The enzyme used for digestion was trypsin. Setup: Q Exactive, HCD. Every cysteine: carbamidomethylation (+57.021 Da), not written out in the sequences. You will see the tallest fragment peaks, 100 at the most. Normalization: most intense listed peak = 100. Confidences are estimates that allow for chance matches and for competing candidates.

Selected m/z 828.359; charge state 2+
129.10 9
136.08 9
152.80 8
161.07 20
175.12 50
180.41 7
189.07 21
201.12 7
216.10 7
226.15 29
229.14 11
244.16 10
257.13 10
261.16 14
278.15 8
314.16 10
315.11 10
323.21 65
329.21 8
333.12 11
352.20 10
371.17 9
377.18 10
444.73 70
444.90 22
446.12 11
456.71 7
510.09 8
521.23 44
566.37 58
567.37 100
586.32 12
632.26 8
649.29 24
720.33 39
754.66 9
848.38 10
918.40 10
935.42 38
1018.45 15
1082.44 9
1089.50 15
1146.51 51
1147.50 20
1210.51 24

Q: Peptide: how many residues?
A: The peptide is 17 residues long.

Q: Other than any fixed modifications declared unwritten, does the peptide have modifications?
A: Yes. Present: oxidation on M8.

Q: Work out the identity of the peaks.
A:
y1 +R	175.12
y3 +SD	377.18
y5 +GS	521.23
y6 +Q	649.29
y7 +A	720.33
y8 +Q	848.38
y9 +S	935.42
y10 +M(+15.99)	1082.44
y12 +GA	1210.51
b2 +GM	189.07
b4 +GS	333.12
y6-17	632.26
y10-64	1018.45
y12-64	1146.51
b4-18	315.11
a2	161.07

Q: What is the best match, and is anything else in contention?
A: GMGSLGAM(+15.99)SQAQGSSDR, probability 99%